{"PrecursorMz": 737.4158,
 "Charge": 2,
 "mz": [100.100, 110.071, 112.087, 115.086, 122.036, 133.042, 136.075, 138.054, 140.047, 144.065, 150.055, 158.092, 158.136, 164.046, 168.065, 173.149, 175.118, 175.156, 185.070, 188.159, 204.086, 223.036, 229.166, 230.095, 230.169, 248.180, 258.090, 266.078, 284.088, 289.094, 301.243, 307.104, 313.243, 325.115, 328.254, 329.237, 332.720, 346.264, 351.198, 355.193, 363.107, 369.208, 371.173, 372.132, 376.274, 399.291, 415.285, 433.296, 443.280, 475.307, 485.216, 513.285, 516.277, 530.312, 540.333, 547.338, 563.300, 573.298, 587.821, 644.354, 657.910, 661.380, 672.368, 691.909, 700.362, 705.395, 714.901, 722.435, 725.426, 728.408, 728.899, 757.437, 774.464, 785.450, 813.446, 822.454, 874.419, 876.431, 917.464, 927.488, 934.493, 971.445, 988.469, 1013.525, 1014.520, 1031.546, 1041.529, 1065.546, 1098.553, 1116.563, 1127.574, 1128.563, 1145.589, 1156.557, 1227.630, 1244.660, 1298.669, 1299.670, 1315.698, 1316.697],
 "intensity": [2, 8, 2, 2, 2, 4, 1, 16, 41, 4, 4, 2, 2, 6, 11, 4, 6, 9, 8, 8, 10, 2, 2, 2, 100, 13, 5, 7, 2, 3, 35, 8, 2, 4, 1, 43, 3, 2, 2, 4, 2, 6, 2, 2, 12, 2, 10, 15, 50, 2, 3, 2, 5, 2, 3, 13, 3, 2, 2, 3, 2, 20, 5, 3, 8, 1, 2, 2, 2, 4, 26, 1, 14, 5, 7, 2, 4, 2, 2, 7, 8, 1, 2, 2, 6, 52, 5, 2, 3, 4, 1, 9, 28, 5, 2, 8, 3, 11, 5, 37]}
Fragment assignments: 376.27: y_1 +K[+229.1629], 433.30: y_2 +G, 547.34: y_3 +N, 661.38: y_4 +N, 774.46: y_5 +L, 934.49: y_6 +C[+57.0215], 1031.55: y_7 +P, 516.28: y_7²⁺, 1145.59: y_8 +N, 573.30: y_8²⁺, 329.24: b_1 +[+229.1629]-V, 443.28: b_2 +N, 540.33: b_3 +P, 700.36: b_4 +C[+57.0215], 813.45: b_5 +L, 927.49: b_6 +N, 1041.53: b_7 +N, 1098.55: b_8 +G, 530.31: y_3-NH3, 644.35: y_4-NH3, 757.44: y_5-NH3, 917.46: y_6-NH3, 1014.52: y_7-NH3, 1128.56: y_8-NH3, 301.24: a_1, 415.29: a_2, 672.37: a_4, 785.45: a_5, 728.41: precursor-H2O²⁺, 728.90: precursor-NH3²⁺, 230.10: internal PC[+57.0215]-CO, 258.09: internal PC[+57.0215], 371.17: internal PC[+57.0215]L, 372.13: internal NPC[+57.0215], 485.22: internal NPC[+57.0215]L, 133.04: immonium C(cam), 230.17: tag ion
Putative peptide: [+229.1629]-VNPC[+57.0215]LNNGK[+229.1629] (almost certain)
Monoisotopic mass: 1472.8175 Da
Precursor mass error: -0.3 ppm
Cleavages seen: 8 of 8
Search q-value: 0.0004
Precursor neutral mass: 1472.817 Da
Order not shown by the fragments: none

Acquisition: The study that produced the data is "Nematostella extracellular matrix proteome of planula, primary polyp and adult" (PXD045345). Derived from Nematostella vectensis. Experimental condition: material: decellularized mesoglea (extracellular matrix). The proteins underwent trypsin digestion. Measured on Q Exactive.